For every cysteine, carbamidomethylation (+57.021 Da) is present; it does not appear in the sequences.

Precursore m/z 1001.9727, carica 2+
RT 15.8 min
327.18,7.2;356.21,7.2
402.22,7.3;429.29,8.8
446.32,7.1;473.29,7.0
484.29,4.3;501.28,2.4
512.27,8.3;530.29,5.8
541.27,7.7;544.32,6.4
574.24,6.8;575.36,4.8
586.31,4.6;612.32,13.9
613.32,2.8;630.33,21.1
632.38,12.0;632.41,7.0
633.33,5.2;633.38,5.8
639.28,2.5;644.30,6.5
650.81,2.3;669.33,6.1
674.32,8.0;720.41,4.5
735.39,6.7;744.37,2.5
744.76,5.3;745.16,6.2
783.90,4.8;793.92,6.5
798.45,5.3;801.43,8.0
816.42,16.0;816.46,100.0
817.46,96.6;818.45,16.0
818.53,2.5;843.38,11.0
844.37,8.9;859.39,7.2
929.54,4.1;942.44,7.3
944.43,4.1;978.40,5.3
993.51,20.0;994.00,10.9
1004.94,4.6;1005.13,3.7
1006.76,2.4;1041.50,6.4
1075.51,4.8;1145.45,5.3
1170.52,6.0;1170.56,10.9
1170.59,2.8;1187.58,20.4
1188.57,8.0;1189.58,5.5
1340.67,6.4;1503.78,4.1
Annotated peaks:
ion	m/z
y4	446.32
y5 +E	575.36
y6 +G	632.38
y8 +PS	816.46
y9 +I	929.54
y15^2	801.43
b4	402.22
b5 +V	501.28
b6 +E	630.33
b7 +N	744.37
b8 +D	859.39
b11 +TNI	1187.58
y4-NH3	429.29
y8-H2O	798.45
b5-NH3	484.29
b6-H2O	612.32
b9-H2O	942.44
b11-NH3	1170.56
a5	473.29
b11 13C	1188.57
Peptide: GGTWVENDTNIPSGESLAR, firm
Modified residues: none
Molecular formula: C84H131N25O32
Calculated mass: 2001.9392 Da
From protein: Alpha-mannosidase (AMS1, P22855)
Residues: 369-387
Taxon: Saccharomyces cerevisiae
Specificity: one end was not made by the enzyme
Order taken from the database: G1-W4, T9-N10, P12-S13, S16-R19

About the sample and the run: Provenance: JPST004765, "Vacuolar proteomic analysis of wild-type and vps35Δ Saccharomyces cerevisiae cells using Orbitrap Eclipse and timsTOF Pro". This one is from Saccharomyces cerevisiae. Experimental condition: strain: BY4741; material: isolated vacuoles; genotype: wild type; time: stationary phase. The digesting enzyme was trypsin. Fragments were measured at unit resolution, so match them within 0.5 m/z.